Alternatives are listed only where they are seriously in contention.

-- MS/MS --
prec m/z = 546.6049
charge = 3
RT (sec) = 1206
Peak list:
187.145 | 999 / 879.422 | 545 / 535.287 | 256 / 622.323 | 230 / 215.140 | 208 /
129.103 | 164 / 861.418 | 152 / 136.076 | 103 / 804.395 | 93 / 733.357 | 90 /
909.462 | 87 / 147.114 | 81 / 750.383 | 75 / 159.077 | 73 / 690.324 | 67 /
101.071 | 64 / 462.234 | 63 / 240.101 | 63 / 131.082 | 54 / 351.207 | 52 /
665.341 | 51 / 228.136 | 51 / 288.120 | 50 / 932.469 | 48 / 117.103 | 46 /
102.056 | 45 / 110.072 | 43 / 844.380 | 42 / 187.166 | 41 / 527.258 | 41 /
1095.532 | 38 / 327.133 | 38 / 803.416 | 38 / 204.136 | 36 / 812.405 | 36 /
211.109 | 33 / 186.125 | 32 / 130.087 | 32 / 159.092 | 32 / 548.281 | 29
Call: VQEWYKDQVSNNK, 99%
Modified residues: none; Formula: C72H108N20O24; Theoretical neutral mass: 1636.7845 Da; Mass error: +5.1 ppm; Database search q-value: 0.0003; Precursor neutral mass: 1636.793 Da
Assigned peaks: 101.071 imm. Q | 102.056 imm. E | 129.103 y1-H2O | 130.087 y1-NH3 | 131.082 y2^2 | 136.076 imm. Y | 147.114 y1 | 159.092 imm. W | 211.109 b2-NH3 | 228.136 b2 | 462.234 y4 | 548.281 y9^2 | 804.395 y7 | 932.469 y8 | 1095.532 y9
Further peaks fit a co-eluting peptide: TIEQSPSFGK/2 at m/z 547.28, with 204.136 y2 | 215.140 b2 | 351.207 y3 | 535.287 y5 | 622.323 y6 | 750.383 y7 | 879.422 y8

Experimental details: Sample from Saccharomyces cerevisiae. The sample: material: mitochondria; genotype: wild type; method: Orbitrap Exploris 480, DDA positive mode. The sample was digested using trypsin. These are HCD spectra.